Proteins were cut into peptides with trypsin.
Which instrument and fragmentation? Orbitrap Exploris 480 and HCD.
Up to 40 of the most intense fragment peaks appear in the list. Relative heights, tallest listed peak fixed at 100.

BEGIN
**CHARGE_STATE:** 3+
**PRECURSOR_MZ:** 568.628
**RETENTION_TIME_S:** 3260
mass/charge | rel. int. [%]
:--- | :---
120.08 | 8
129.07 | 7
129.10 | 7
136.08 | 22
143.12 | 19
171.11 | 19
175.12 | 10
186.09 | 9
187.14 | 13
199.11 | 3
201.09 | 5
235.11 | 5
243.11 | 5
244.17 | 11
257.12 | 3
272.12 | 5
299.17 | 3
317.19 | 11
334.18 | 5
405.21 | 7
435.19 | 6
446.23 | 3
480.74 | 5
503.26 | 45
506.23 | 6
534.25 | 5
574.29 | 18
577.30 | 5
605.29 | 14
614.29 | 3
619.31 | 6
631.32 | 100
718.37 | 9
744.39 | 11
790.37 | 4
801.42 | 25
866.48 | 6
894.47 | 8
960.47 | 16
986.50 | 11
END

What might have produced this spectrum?
- VAYAEALGQGLGAGEAAR [near certain, 99%]

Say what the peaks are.
y1 175.12, y3 317.19, y4 446.23, y5 503.26, y6 574.29, y7 631.32, y8 744.39, y9 801.42, y11 986.50, b2 171.11, b3 334.18, b4 405.21, b5 534.25, b6 605.29, b7 718.37, b10 960.47, y7-NH3 614.29, y13-NH3(2+) 577.30, a2 143.12, int. GA 129.07, int. GQ 186.09, int. AE 201.09, int. AY 235.11, int. GQG 243.11, int. AEA 272.12, int. LGQ 299.17, int. AYAE 435.19, immonium Y 136.08

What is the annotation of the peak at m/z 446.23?
What appears at m/z 446.23 is y4, namely the last 4 residues (EAAR), charge 1+.

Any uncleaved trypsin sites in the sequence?
No, none.